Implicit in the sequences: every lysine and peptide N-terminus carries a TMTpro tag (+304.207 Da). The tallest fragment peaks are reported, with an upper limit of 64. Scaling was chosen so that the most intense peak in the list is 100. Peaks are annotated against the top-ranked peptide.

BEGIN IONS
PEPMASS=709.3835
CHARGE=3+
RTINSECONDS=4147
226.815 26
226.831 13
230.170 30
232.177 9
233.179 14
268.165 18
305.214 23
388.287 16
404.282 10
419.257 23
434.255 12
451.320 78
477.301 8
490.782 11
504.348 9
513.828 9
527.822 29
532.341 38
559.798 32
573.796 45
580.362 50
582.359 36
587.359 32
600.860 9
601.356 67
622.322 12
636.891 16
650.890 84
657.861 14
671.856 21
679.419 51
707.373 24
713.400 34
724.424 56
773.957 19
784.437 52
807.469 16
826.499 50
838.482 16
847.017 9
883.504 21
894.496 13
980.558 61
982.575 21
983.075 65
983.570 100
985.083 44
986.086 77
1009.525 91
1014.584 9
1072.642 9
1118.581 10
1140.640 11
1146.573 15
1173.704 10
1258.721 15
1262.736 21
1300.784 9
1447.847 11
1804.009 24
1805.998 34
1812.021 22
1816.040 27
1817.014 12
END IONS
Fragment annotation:
- y1 +K, 451.32
- y2 +M, 582.36
- y3 +M, 713.40
- y4 +A, 784.44
- y5 +V, 883.50
- y6 +P, 980.56
- y6++, 490.78
- b1 +N, 419.26
- b2 +I, 532.34
- b4 +FQ, 807.47
- b5 +S, 894.50
- b6 +D, 1009.53
- b7++ +H, 573.80
- b8++ +P, 622.32
- b9++ +V, 671.86
- b10++ +A, 707.37
- a2, 504.35
- internal PVA, 268.17
- intact tag, 305.21
Candidate peptides:
  NIFQSDHPVAMMK (confidence 99%)
Mods: only the fixed ones | Share of listed intensity explained: 34% | Bond coverage: 11 of 12 | Precursor neutral mass: 2125.129 Da | Stretches of unproven order: F3-Q4

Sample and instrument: Digested with trypsin. Spectrometer: Orbitrap Fusion Lumos.